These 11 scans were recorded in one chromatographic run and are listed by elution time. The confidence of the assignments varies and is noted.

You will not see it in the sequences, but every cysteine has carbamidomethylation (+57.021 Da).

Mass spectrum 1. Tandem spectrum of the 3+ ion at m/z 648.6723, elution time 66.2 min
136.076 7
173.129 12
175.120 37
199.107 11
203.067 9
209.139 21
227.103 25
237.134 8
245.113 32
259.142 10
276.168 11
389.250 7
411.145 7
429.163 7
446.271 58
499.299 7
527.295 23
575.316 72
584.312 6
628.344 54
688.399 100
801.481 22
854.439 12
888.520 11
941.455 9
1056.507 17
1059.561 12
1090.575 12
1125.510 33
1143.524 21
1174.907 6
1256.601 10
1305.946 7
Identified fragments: 175.120 y1+ | 276.168 y2+ | 389.250 y3+ | 446.271 y4+ | 575.316 y5+ | 688.399 y6+ | 801.481 y7+ | 888.520 y8+ | 1090.575 y10+ | 527.295 b5+ | 628.344 b6+ | 854.439 b8+ | 941.455 b9+ | 1056.507 b10+ | 1143.524 b11+ | 1256.601 b12+ | 259.142 y2-NH3+ | 1125.510 b11-H2O+ | 499.299 a5+ | 199.107 internal TP | 203.067 internal SD | 227.103 internal PE | 429.163 internal PESD
Putative peptide: DGRVVTPESDSILEGITR, probability 99%
Modifications: none
Molecular formula: C81H138N24O31
Calculated mass: 1942.9960 Da

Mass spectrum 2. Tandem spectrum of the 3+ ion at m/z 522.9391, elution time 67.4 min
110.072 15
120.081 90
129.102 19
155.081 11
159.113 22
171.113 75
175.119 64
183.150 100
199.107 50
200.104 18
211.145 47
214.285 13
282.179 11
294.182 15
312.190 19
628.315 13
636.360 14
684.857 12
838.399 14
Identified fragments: 175.119 y1+ | 636.360 y5+ | 628.315 y11++ | 684.857 y12++ | 199.107 b2+ | 312.190 b3+ | 294.182 b3-H2O+ | 171.113 a2+ | 183.150 internal PL-CO | 200.104 internal AQ | 211.145 internal PL | 120.081 Imm-F
Putative peptide: TPLAQAFSDFASRR, probability 90%
Modifications: none
Molecular formula: C69H107N21O21
Calculated mass: 1565.7950 Da

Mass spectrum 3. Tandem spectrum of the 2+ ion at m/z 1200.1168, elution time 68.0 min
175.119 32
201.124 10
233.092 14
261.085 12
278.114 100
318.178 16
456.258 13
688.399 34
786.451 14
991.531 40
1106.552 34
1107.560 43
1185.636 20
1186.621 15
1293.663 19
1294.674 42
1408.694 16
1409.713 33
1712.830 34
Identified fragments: 175.119 y1+ | 688.399 y6+ | 1293.663 y11+ | 1408.694 y12+ | 456.258 b4+ | 991.531 b9+ | 1106.552 b10+ | 1107.560 b10+ iso1
Putative peptide: AIRDVLHADDFTEVETPTLTR, probability 90%
Modifications: none
Molecular formula: C104H167N29O36
Calculated mass: 2398.2129 Da

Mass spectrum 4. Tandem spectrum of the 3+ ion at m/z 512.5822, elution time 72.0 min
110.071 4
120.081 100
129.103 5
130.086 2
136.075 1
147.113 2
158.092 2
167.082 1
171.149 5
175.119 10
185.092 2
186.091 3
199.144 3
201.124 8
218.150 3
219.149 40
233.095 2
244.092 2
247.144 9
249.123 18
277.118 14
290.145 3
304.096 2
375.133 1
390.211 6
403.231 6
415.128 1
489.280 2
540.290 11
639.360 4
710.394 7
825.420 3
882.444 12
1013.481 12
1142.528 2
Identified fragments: 175.119 y1+ | 290.145 y2+ | 403.231 y3+ | 540.290 y4+ | 639.360 y5+ | 710.394 y6+ | 825.420 y7+ | 882.444 y8+ | 1013.481 y9+ | 1142.528 y10+ | 247.144 b2+ | 158.092 y1-NH3+ | 219.149 a2+ | 244.092 internal GDA | 249.123 internal FE-CO | 277.118 internal FE | 304.096 internal MGD | 375.133 internal MGDA | 110.071 Imm-H | 120.081 Imm-F
Putative peptide: FVFEMGDAVHLDR, probability 99%
Modifications: none
Molecular formula: C69H102N18O20S
Calculated mass: 1534.7238 Da

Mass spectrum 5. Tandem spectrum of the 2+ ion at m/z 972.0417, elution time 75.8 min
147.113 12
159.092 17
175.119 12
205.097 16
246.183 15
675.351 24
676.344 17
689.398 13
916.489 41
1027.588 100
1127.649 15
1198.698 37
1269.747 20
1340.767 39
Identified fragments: 147.113 y1+ | 246.183 y2+ | 689.398 y6+ | 1027.588 y10+ | 205.097 b2+ | 675.351 b7+ | 916.489 b10+ | 159.092 Imm-W
Putative peptide: GFVGDKAAAVPGALWTGVVK, probability 45%; or GFVGDKAAAVPGAIWTGVVK, probability 45%
I/L variants: identical fragment masses.

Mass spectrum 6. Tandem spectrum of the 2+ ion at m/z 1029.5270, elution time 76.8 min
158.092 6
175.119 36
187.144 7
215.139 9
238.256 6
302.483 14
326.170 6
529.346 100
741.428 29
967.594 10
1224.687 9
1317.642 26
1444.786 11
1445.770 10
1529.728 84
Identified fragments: 175.119 y1+ | 529.346 y5+ | 741.428 y7+ | 967.594 y9+ | 1224.687 y11+ | 1317.642 b11+ | 1529.728 b13+ | 158.092 y1-NH3+ | 326.170 internal LPD
Putative peptide: FGSEEQRQELLPDLLAGR, probability 90%
Modifications: none
Molecular formula: C89H144N26O30
Calculated mass: 2057.0542 Da

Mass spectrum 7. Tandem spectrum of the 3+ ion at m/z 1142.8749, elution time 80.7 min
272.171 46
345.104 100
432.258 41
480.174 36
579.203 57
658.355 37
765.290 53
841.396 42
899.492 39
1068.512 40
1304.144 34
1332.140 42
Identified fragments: 432.258 y4+ | 658.355 y6+ | 899.492 y8+ | 345.104 b3+ | 579.203 b5+ | 765.290 b6+
Putative peptide: NDDYAWGPHDAEAPNFETLRVEIQPEASVR, probability 60%

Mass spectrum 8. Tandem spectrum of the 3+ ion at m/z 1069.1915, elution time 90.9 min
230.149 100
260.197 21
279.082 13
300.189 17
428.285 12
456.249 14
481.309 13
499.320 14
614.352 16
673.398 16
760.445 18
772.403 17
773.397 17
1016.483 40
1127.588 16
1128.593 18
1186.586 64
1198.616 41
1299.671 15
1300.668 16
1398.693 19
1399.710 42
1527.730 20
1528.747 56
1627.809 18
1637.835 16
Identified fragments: 260.197 y2+ | 673.398 y5+ | 760.445 y6+ | 1127.588 y9+ | 1198.616 y10+ | 1398.693 y12+ | 1527.730 y13+ | 300.189 b3+ | 428.285 b4+ | 499.320 b5+ | 614.352 b6+ | 481.309 b5-H2O+ | 1128.593 y9+ iso1
Putative peptide: VVTKADGSEDVAIM(ox)M(ox)VEAEATEHSWNLIK, probability 90%
Modifications: oxidation on M14 and oxidation on M15
Molecular formula: C137H221N35O49S2
Calculated mass: 3204.5319 Da

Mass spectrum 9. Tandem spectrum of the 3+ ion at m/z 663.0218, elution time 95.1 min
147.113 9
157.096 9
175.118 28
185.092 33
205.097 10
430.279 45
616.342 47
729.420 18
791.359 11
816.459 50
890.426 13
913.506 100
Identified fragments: 175.118 y1+ | 430.279 y4+ | 616.342 y6+ | 729.420 y7+ | 816.459 y8+ | 913.506 y9+ | 890.426 b8+ | 157.096 internal PS-CO | 185.092 internal PS
Putative peptide: VAYEQIDALAPSIADAALR, probability 90%
Modifications: none
Molecular formula: C88H143N23O29
Calculated mass: 1986.0422 Da

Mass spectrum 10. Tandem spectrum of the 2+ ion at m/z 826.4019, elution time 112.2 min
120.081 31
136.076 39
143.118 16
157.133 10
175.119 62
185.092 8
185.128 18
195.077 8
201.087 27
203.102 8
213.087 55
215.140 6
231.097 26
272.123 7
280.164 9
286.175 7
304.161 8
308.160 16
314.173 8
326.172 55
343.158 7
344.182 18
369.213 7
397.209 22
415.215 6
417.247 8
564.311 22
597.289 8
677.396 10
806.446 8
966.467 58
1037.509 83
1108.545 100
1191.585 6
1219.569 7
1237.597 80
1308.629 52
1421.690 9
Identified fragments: 175.119 y1+ | 304.161 y2+ | 417.247 y3+ | 564.311 y4+ | 677.396 y5+ | 806.446 y6+ | 966.467 y7+ | 1037.509 y8+ | 1108.545 y9+ | 1237.597 y10+ | 1308.629 y11+ | 1421.690 y12+ | 231.097 b2+ | 344.182 b3+ | 415.215 b4+ | 1219.569 y10-H2O+ | 213.087 b2-H2O+ | 326.172 b3-H2O+ | 397.209 b4-H2O+ | 597.289 b6-H2O+ | 203.102 a2+ | 157.133 internal LA-CO | 185.128 internal LA | 201.087 internal AE | 215.140 internal TL | 272.123 internal AEA | 286.175 internal TLA | 314.173 internal LAE | 343.158 internal AEAA | 120.081 Imm-F
Putative peptide: ETLAEAACELFLER, probability 99%
Modifications: only the fixed ones
Molecular formula: C71H114N18O25S
Calculated mass: 1650.7923 Da

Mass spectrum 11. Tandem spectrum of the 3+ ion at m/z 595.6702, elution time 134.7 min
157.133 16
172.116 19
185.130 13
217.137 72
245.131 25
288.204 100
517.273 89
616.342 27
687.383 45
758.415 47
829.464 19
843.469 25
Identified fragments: 288.204 y2+ | 517.273 y5+ | 616.342 y6+ | 687.383 y7+ | 758.415 y8+ | 829.464 y9+ | 245.131 b2+ | 843.469 b8+ | 217.137 a2+ | 157.133 internal IA-CO | 185.130 internal IA
Putative peptide: MIALTLAEIAAAVGGDLR, probability 90%
Modifications: none
Molecular formula: C78H137N21O24S
Calculated mass: 1783.9866 Da

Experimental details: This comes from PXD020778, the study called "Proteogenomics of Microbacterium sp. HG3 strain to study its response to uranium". The sample analysed here came from Microbacterium sp. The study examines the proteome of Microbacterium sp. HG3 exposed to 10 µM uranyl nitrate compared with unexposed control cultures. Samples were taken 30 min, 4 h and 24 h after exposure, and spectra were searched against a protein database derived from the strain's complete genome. The sample: strain: HG3. The enzyme used for digestion was trypsin. Acquired on Q Exactive HF.